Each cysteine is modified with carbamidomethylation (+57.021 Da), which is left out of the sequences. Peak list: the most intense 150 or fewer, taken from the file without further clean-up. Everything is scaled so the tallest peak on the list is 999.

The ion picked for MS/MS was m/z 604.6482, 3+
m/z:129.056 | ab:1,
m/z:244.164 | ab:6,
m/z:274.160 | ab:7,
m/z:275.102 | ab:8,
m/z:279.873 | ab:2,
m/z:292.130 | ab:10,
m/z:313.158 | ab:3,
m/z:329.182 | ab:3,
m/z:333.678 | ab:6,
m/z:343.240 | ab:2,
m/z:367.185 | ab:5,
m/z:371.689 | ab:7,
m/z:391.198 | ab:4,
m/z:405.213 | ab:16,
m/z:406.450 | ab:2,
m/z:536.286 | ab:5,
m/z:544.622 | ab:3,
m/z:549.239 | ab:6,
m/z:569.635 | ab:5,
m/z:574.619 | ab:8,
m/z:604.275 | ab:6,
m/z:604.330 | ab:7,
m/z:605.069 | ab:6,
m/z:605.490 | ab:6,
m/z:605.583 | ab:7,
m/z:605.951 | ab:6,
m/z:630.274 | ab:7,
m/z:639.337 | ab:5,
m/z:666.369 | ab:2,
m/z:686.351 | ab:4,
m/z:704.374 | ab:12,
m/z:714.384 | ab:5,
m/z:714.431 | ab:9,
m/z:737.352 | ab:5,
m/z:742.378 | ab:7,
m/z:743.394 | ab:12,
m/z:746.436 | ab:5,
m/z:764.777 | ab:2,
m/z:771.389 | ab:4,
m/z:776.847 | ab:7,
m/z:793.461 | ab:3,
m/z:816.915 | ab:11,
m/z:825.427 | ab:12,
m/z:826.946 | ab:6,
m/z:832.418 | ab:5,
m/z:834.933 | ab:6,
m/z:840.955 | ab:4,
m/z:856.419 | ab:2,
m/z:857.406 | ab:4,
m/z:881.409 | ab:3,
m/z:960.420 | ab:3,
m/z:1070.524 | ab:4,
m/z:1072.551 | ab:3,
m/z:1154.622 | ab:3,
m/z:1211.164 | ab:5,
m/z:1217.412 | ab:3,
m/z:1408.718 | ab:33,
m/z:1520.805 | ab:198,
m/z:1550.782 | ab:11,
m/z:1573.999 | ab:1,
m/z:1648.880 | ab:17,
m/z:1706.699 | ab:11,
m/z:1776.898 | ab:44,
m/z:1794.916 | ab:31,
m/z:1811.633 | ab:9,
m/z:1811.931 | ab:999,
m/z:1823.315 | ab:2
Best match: YQLSIHK(+86.04)NPNASEPK
Estimated confidence: less likely
Not ruled out: YQLSIHKNPNASEPK(+86.04) (less likely)
Measured neutral mass: 1810.923 Da
Peak assignments (best match): 244.164: y2 +PK, 371.689: y7^2+, 856.419: y8 +N, 704.374: y12^2+, 1520.805: y13 +L, 1648.880: y14 +Q, 292.130: b2 +YQ, 405.213: b3 +L, 742.378: b6 +SIH, 275.102: b2-NH3, 1550.782: b13-H2O, 1811.931: p

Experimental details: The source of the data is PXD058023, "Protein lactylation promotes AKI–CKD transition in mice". The sample material stems from Mus musculus. The sample: material: kidney. The digesting enzyme was trypsin. The instrument used was timsTOF Pro. Processing: isotope clusters collapsed and converted to charge 1; other peaks left as measured.